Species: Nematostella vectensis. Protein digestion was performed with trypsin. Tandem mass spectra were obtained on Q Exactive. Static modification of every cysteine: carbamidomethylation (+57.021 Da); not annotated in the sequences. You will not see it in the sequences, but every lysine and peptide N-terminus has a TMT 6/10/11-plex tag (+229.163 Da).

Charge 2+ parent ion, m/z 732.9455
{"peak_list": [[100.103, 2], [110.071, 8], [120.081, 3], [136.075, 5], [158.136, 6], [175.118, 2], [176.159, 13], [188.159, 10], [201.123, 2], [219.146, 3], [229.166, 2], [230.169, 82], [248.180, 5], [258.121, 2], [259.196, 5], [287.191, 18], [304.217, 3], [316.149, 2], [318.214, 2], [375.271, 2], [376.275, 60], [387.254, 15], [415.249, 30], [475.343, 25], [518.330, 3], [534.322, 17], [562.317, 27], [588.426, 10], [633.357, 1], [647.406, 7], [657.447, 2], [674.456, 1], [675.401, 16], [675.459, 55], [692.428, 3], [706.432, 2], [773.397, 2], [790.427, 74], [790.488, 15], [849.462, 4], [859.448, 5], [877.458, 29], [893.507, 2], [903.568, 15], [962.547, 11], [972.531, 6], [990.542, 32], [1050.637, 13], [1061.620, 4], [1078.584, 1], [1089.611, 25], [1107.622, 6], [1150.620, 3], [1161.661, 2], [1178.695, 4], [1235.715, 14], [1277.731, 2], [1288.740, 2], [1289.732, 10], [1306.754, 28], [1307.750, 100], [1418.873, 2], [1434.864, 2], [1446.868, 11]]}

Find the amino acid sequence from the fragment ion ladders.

The precursor ion (m/z 732.9455, charge 2+) has a neutral mass of 1463.876 Da.

Start at 19.018 (water plus a proton) and follow the y series from the C-terminus:
y1 376.275: +357.257 = K(+229.16)
y2 475.343: +99.068 = V
y3 588.426: +113.083 = L/I
y4 675.459: +87.033 = S
y5 790.488: +115.029 = D
y6 903.568: +113.080 = L/I
y7 1050.637: +147.069 = F
y8 1178.695: +128.058 = Q
What is left from the last y ion to MH+: 286.19 = G with the terminal +229.16

The b series is read from the N-terminus and starts from a proton (1.007):
b1 287.191: +286.184 = G with the terminal +229.16
b2 415.249: +128.058 = Q
b3 562.317: +147.068 = F
b4 675.401: +113.084 = L/I
b5 790.427: +115.026 = D
b6 877.458: +87.031 = S
b7 990.542: +113.084 = L/I
b8 1089.611: +99.069 = V
From the final b ion to the whole peptide (MH+ minus water): 357.26 = K(+229.16)

matched_peptide = GQFLDSLVK; calculated_mass = 1463.875 Da. These steps cannot tell L from I.

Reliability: secure
Assigned peaks: 120.081: immonium F, 201.123: internal SL, 230.169: intact tag, 259.196: a1, 287.191: b1, 316.149: internal LDS, 376.275: y1, 387.254: a2, 415.249: b2, 475.343: y2, 534.322: a3, 562.317: b3, 588.426: y3, 647.406: a4, 657.447: y4-H2O, 675.401: b4, 675.459: y4, 773.397: b5-NH3, 790.427: b5, 790.488: y5, 849.462: a6, 859.448: b6-H2O, 877.458: b6, 903.568: y6, 962.547: a7, 972.531: b7-H2O, 990.542: b7, 1050.637: y7, 1061.620: a8, 1089.611: b8, 1161.661: y8-NH3, 1178.695: y8